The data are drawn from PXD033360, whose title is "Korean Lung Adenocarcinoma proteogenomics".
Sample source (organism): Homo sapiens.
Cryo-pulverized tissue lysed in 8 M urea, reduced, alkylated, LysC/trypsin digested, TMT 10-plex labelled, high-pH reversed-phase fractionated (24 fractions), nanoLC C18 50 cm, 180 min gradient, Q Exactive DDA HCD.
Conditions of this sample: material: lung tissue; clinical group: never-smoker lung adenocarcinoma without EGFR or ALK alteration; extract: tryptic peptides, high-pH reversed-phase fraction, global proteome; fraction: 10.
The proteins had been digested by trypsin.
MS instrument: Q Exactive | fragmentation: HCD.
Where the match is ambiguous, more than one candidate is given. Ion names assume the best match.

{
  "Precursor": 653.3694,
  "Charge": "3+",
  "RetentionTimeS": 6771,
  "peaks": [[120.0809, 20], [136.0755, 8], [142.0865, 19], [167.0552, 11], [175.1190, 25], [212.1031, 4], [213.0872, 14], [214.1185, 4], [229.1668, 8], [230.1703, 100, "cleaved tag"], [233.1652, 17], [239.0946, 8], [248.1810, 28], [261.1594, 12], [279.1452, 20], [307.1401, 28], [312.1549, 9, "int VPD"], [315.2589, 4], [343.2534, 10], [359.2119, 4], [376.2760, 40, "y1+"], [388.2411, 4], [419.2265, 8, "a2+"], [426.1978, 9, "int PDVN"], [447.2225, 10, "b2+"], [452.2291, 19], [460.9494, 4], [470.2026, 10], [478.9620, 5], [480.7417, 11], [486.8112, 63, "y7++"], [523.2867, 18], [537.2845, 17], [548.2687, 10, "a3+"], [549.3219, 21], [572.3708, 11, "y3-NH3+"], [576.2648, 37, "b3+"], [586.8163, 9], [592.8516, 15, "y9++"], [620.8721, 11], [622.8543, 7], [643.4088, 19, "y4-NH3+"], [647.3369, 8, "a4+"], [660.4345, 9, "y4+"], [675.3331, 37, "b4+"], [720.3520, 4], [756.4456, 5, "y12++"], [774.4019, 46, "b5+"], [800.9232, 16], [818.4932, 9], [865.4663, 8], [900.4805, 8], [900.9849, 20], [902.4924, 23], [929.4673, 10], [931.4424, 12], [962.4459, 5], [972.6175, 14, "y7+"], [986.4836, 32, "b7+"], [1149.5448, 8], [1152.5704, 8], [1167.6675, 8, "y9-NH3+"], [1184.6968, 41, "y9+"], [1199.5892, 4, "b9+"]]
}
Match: (tmt)-GC(cam)EVVPDVNVAGRK(tmt)
Confidence: 0.99
Molecular formula: C78[13C]8H146N22[15N]2O25S
Calculated monoisotopic mass: 1957.0821 Da
Matched intensity: 51%
Bonds covered: 8 of 13
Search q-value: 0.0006
Source protein: Fermitin family homolog 1 (FERMT1, Q9BQL6)
Organism: Homo sapiens
Precursor neutral mass: 1957.086 Da